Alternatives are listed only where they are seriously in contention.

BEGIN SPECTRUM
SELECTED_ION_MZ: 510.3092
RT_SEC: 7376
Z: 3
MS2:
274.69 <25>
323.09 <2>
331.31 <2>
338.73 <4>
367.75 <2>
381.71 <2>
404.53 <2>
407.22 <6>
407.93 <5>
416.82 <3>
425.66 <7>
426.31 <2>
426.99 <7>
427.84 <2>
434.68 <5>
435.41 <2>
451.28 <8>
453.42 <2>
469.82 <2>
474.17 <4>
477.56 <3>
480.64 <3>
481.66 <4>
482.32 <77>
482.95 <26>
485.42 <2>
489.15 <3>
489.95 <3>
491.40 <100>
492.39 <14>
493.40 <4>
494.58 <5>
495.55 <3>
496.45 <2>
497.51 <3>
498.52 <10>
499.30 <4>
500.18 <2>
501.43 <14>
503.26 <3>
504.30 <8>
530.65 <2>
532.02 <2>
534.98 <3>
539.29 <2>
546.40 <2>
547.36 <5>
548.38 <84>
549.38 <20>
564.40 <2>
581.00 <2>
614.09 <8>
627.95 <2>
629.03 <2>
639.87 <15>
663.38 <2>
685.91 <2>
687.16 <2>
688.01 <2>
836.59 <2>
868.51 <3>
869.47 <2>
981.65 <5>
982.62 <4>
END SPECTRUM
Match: [+304.2071]-LMMSTLPK[+304.2071]
Estimated probability: 0.99
Other possibilities: none
Modifications: a TMTpro tag on the N-terminus and a TMTpro tag on K8 | Theoretical neutral mass: 1527.9014 Da | Matched intensity: 23% | Backbone bonds with an ion: 3 of 7 | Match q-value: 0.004 | Protein: Myb-related protein B (MYBL2, P10244)
Labelled peaks: 548.38 is y2 | 274.69 is y2(2+) | 451.28 is y1 | 981.65 is b6 | 982.62 is b6 iso1 | 868.51 is b5 | 869.47 is b5 iso1

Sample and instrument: organism=Homo sapiens. Recorded for this sample: strain: HEK293A; material: cells; extract: streptavidin pulldown of biotinylated proteins; multiplexed conditions: Galphaq(Q209L)-TurboID, Galphaq(wild type)-TurboID, TurboID-CaaX control. enzyme=trypsin. Mass spectrometer Orbitrap Fusion, fragmentation CID. Fragment masses are of low resolution, good to about 0.5 m/z.